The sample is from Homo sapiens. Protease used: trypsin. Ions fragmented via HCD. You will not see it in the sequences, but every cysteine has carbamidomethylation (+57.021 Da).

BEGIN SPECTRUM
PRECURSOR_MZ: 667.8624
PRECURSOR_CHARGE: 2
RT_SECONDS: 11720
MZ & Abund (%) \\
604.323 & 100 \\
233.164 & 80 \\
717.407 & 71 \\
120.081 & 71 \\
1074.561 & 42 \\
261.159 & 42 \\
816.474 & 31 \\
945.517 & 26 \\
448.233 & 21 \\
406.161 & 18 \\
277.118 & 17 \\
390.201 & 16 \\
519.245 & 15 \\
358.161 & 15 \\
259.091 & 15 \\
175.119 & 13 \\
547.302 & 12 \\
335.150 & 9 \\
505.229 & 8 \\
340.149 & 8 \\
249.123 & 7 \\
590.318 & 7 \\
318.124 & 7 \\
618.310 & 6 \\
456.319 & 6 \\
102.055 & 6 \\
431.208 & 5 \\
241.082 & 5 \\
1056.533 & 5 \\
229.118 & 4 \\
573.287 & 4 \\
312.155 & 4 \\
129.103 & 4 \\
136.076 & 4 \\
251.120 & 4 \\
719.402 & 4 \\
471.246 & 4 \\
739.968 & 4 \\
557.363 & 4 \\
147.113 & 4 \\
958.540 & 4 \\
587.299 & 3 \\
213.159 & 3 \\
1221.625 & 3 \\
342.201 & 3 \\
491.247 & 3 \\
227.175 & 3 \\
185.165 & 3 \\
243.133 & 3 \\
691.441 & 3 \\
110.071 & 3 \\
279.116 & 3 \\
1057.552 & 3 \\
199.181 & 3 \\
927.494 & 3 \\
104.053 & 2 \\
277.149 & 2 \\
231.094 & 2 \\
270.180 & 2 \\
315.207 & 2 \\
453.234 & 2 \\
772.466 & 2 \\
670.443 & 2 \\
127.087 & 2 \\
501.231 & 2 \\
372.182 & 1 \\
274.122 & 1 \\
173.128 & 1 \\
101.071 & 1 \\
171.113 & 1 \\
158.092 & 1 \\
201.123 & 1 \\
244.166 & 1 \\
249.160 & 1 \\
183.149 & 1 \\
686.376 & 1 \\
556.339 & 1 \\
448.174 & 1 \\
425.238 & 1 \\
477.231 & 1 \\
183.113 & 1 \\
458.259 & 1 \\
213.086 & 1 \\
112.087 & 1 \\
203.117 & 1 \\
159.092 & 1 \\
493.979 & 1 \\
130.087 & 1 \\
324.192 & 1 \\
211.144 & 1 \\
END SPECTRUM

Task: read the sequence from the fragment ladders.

For the precursor at m/z 667.8624 in charge state 2+, the neutral mass is 1333.710 Da.

y ions read from the C-terminal end; the starting point is water plus a proton (19.018):
y1 175.119: +156.101 = R
y2 335.150: +160.031 = C(+57.02)
y3 448.233: +113.083 = L/I
y4 547.302: +99.069 = V
y5 604.323: +57.021 = G
y6 717.407: +113.084 = L/I
y7 816.474: +99.067 = V
y8 945.517: +129.043 = E
y9 1074.561: +129.044 = E
y10 1221.625: +147.064 = F
Gap from the last y ion to MH+: 113.09 = L/I

b ions, from the N-terminus, starting at a proton (1.007):
b2 261.159: +260.152 = a gap that could be F + L/I
b3 390.201: +129.042 = E
b4 519.245: +129.044 = E
b5 618.310: +99.065 = V

Result: LFEEVLGVICR, 1333.706 Da (calculated). Note that the steps do not separate L from I.

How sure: almost certain
Ions assigned:
mz,ion
102.055,immonium E
112.087,immonium R-NH3
120.081,immonium F
158.092,y1-NH3+
171.113,int LG
175.119,y1+
185.165,int VL-CO
201.123,int EV-CO
213.159,int VL
229.118,int EV
233.164,a2+
241.082,int EE-H2O
249.123,int FE-CO
259.091,int EE
261.159,b2+
270.180,int VLG
274.122,int IC
277.118,int FE
318.124,y2-NH3+
324.192,int EVL-H2O
335.150,y2+
340.149,int EEV-H2O
342.201,int EVL
358.161,int EEV
390.201,b3+
406.161,int FEE
431.208,y3-NH3+
448.233,y3+
471.246,int EEVL
491.247,a4+
501.231,b4-H2O+
505.229,int FEEV
519.245,b4+
547.302,y4+
587.299,y5-NH3+
590.318,a5+
604.323,y5+
618.310,b5+
717.407,y6+
816.474,y7+
945.517,y8+
1074.561,y9+
1221.625,y10+